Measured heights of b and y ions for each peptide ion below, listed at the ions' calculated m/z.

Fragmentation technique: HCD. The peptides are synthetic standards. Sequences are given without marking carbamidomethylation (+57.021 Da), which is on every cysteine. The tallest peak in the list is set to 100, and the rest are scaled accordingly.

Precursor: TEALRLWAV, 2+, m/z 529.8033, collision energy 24
[118.086,17] (y1)
[189.123,38] (y2)
[231.098,63] (b2)
[302.135,15] (b3)
[375.203,7] (y3)
[415.219,3] (b4)
[435.745,14] (b7++)
[471.264,49] (b8++)
[479.279,2] (y8++)
[488.287,3] (y4)
[571.320,10] (b5)
[644.388,13] (y5)
[684.404,17] (b6)
[757.472,18] (y6)
[828.509,100] (y7)
[870.483,48] (b7)
[941.520,34] (b8)
[957.552,4] (y8)

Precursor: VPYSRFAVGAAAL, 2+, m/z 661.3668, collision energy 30
[132.102,43] (y1)
[197.128,22] (b2)
[203.139,100] (y2)
[274.176,12] (y3)
[402.235,5] (y5)
[411.219,26] (b7++)
[460.753,7] (b8++)
[489.264,34] (b9++)
[501.303,5] (y6)
[524.782,83] (b10++)
[560.301,76] (b11++)
[595.819,10] (b12++)
[603.325,12] (b5)
[611.833,19] (y12++)
[821.430,41] (b7)
[875.510,3] (y9)
[920.499,45] (b8)
[962.542,14] (y10)
[977.520,19] (b9)
[1048.557,57] (b10)
[1119.595,83] (b11)
[1125.605,29] (y11)
[1190.632,24] (b12)
[1222.658,19] (y12)

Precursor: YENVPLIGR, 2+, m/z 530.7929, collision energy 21
[232.140,6] (y2)
[278.184,1] (y5++)
[293.113,27] (b2)
[345.224,2] (y3)
[407.156,25] (b3)
[449.261,1] (y8++)
[458.309,2] (y4)
[506.225,31] (b4)
[555.361,100] (y5)
[654.430,7] (y6)
[768.473,31] (y7)
[829.445,2] (b7)
[897.515,2] (y8)

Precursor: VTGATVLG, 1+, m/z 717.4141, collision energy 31
[189.123,34] (y2)
[201.123,63] (b2)
[258.145,22] (b3)
[329.182,59] (b4)
[430.230,100] (b5)
[529.298,54] (b6)
[642.382,12] (b7)

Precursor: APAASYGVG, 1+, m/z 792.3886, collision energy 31
[169.097,30] (b2)
[175.108,8] (y2)
[232.129,12] (y3)
[240.134,100] (b3)
[311.171,56] (b4)
[398.203,43] (b5)
[561.267,21] (b6)
[618.288,28] (b7)
[717.357,20] (b8)
[721.352,10] (y8)

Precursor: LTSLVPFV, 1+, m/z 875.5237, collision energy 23
[265.155,2] (y2)
[302.171,3] (b3)
[362.207,100] (y3)
[415.255,20] (b4)
[461.276,7] (y4)
[514.324,70] (b5)
[611.376,2] (b6)
[758.445,4] (b7)

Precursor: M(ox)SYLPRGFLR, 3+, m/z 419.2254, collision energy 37
[175.119,63] (y1)
[235.075,3] (b2)
[288.203,9] (y2)
[324.701,6] (y5++)
[373.227,100] (y6++)
[429.769,55] (y7++)
[435.271,4] (y3)
[492.293,23] (y4)
[511.301,28] (y8++)
[554.817,17] (y9++)
[745.447,3] (y6)

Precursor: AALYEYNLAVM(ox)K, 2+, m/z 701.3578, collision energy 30
[143.081,33] (b2)
[147.113,14] (y1)
[256.166,90] (b3)
[294.148,62] (y2)
[393.217,47] (y3)
[419.229,9] (b4)
[464.254,49] (y4)
[548.271,8] (b5)
[573.779,7] (y9++)
[577.338,22] (y5)
[630.321,3] (y10++)
[691.381,37] (y6)
[854.444,95] (y7)
[938.462,3] (b8)
[983.487,100] (y8)
[1146.550,94] (y9)
[1259.634,14] (y10)

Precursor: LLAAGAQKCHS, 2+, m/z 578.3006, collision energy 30
[106.050,2] (y1)
[227.175,64] (b2)
[243.109,9] (y2)
[298.213,35] (b3)
[369.250,7] (b4)
[394.179,11] (y7++)
[403.139,11] (y3)
[429.698,30] (y8++)
[465.217,100] (y9++)
[521.759,43] (y10++)
[525.779,19] (b10++)
[531.234,11] (y4)
[659.293,13] (y5)
[730.330,10] (y6)
[787.352,54] (y7)
[858.389,41] (y8)
[913.492,8] (b9)
[929.426,79] (y9)
[1042.510,5] (y10)

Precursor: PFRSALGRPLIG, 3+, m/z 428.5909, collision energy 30
[189.123,5] (y2)
[201.118,2] (b3++)
[245.128,1] (b2)
[280.153,6] (b5++)
[306.695,1] (y6++)
[336.695,1] (b6++)
[443.256,10] (b8++)
[488.262,1] (b4)
[491.783,7] (b9++)
[520.322,6] (y10++)
[548.325,100] (b10++)
[555.361,1] (y5)
[559.299,10] (b5)
[593.856,55] (y11++)
[604.867,3] (b11++)
[612.383,22] (y6)
[725.467,5] (y7)
[883.536,2] (y9)